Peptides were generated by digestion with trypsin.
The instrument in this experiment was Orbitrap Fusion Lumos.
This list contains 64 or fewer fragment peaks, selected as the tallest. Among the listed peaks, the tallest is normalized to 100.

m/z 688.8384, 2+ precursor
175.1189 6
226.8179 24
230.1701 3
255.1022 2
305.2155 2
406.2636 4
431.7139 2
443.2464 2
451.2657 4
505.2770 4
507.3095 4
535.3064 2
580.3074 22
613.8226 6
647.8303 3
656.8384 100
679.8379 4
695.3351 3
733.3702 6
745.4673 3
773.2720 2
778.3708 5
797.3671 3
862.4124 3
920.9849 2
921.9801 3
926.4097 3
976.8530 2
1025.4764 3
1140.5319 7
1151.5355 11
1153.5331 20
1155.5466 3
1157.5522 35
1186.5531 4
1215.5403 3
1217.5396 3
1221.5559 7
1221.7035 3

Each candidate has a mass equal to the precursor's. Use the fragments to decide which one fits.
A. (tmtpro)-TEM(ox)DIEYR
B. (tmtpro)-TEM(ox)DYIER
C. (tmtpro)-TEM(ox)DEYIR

C

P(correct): 99%
Fragment ions:
656.84 → prec-CH4SO++
580.31 → y4
733.37 → b4-CH4SO
175.12 → y1
778.37 → y6-CH4SO
451.27 → y3
507.31 → a2
679.84 → prec-H2O++
406.26 → b1
1025.48 → b6-CH4SO
797.37 → b4
862.41 → b5-CH4SO
695.34 → y5
926.41 → b5
535.31 → b2
305.22 → tag ion